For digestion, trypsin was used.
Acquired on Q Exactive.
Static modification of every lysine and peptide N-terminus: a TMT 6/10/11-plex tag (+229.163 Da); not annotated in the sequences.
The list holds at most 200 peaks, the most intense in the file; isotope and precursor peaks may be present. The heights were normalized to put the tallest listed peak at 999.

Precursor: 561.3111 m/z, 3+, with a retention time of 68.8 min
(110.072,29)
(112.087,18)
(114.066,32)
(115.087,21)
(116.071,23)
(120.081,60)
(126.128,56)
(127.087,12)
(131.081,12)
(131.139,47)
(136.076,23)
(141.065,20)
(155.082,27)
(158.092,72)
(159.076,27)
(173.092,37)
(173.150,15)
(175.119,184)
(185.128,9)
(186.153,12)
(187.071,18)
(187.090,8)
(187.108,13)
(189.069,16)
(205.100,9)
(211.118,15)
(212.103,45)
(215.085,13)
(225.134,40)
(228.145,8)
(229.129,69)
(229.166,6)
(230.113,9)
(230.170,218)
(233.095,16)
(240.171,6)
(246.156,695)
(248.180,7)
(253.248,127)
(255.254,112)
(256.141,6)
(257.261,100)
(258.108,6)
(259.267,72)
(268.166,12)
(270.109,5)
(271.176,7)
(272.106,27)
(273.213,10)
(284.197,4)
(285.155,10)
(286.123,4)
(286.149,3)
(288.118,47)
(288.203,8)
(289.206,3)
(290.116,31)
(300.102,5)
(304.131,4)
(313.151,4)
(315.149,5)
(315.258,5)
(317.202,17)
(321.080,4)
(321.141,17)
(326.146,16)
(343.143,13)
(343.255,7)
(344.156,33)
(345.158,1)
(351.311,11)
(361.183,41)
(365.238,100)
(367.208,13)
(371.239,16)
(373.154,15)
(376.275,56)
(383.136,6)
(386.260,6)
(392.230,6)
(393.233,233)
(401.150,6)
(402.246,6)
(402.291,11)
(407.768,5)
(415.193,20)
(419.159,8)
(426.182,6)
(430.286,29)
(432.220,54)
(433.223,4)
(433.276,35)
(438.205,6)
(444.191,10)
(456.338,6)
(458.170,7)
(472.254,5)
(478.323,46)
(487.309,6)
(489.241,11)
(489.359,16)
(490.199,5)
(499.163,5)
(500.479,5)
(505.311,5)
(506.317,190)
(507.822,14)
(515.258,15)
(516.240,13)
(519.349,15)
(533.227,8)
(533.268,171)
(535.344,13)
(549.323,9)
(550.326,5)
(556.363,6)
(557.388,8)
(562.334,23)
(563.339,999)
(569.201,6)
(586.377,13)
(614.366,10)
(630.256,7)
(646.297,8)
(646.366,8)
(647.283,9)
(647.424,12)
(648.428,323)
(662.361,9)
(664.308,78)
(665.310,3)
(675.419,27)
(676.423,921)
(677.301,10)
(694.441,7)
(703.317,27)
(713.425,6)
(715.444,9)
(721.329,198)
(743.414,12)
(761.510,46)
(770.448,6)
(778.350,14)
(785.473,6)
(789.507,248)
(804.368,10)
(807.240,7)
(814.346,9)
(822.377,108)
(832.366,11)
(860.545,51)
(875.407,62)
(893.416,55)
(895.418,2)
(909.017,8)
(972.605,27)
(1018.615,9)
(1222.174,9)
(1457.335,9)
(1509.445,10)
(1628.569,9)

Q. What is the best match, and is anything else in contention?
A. YLGLLATGMTADAR [confident]

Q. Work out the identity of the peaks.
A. 563.339: b3, 676.423: b4, 246.156: y2, 648.428: a4, 789.507: b5, 393.233: b1, 230.170: cleaved tag, 721.329: y7, 506.317: b2, 175.119: y1, 533.268: y5, 822.377: y8, 365.238: a1, 664.308: y6, 158.092: y1-NH3, 229.129: y2-NH3, 875.407: y9-H2O, 126.128: reporter ion, 893.416: y9, 432.220: y4, 860.545: b6, 288.118: internal-TAD, 131.139: reporter ion, 478.323: a2, 761.510: a5, 212.103: internal-ATG-H2O, 361.183: y3, 173.092: internal-AT, 344.156: y3-NH3, 290.116: internal-TGM, 159.076: internal-TG, 703.317: y7-H2O, 155.082: internal-AT-H2O, 272.106: internal-TGM-H2O, 136.076: immonium Y, 415.193: y4-NH3, 141.065: internal-TG-H2O, 187.071: internal-AD, 112.087: immonium R-NH3, 189.069: internal-GM, 233.095: internal-MT, 515.258: y5-H2O, 535.344: a3, 215.085: internal-MT-H2O, 516.240: y5-NH3, 131.081: internal-TG-CO, 804.368: y8-H2O, 185.128: internal-LA, 230.113: internal-ATG, 1018.615: b8, 647.283: y6-NH3, 205.100: internal-MT-CO, 646.297: y6-H2O, 419.159: internal-MTAD, 228.145: y2-H2O, 258.108: internal-ADA, 438.205: y9-H2O++, 270.109: internal-TAD-H2O, 286.123: internal-MTA-H2O, 433.223: y4 13C, 304.131: internal-MTA, 284.197: internal-LGL, 665.310: y6 13C, 345.158: y3-NH3 13C

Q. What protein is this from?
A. Proteasome subunit alpha type (KIW84_013565, A0A9D5BKT1, Pisum sativum), residues 75 to 88.

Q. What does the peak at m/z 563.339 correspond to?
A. The peak at m/z 563.339 belongs to b3, i.e. the first 3 residues (YLG), charge 1+.